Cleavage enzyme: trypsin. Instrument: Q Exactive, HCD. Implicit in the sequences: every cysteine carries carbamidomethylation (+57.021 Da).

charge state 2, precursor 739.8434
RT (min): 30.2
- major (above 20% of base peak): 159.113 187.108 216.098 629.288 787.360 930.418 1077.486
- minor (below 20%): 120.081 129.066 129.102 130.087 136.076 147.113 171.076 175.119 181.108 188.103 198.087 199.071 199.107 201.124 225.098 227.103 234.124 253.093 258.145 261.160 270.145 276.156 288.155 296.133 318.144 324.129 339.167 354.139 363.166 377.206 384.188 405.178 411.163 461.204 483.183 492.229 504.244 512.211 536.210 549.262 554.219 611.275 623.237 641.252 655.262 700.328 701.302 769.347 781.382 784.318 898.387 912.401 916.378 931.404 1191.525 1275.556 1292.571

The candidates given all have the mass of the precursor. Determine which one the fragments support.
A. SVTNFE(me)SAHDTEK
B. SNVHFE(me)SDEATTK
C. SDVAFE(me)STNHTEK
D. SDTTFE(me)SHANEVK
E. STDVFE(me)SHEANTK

SVTNFE(me)SAHDTEK (A). Ion types: b and y; matched: 14 for A, 1 for B, 3 for C, 1 for D and 1 for E.

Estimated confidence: 90%
Ion assignments:
m/z 147.11: y1
m/z 276.16: y2
m/z 377.21: y3
m/z 492.23: y4
m/z 629.29: y5
m/z 700.33: y6
m/z 787.36: y7
m/z 930.42: y8
m/z 1077.49: y9
m/z 1191.53: y10
m/z 1292.57: y11
m/z 187.11: b2
m/z 288.16: b3
m/z 549.26: b5
m/z 129.10: y1-H2O
m/z 130.09: y1-NH3
m/z 258.15: y2-H2O
m/z 611.28: y5-H2O
m/z 769.35: y7-H2O
m/z 912.40: y8-H2O
m/z 1275.56: y11-NH3
m/z 270.15: b3-H2O
m/z 384.19: b4-H2O
m/z 159.11: a2
m/z 188.10: int. TN-CO
m/z 198.09: int. TN-H2O
m/z 201.12: int. VT
m/z 216.10: int. TN
m/z 225.10: int. HD-CO
m/z 253.09: int. HD
m/z 296.13: int. SAH
m/z 324.13: int. AHD
m/z 354.14: int. HDT
m/z 363.17: int. TNF
m/z 405.18: int. NFE(me)
m/z 411.16: int. SAHD
m/z 483.18: int. HDTE
m/z 120.08: immonium F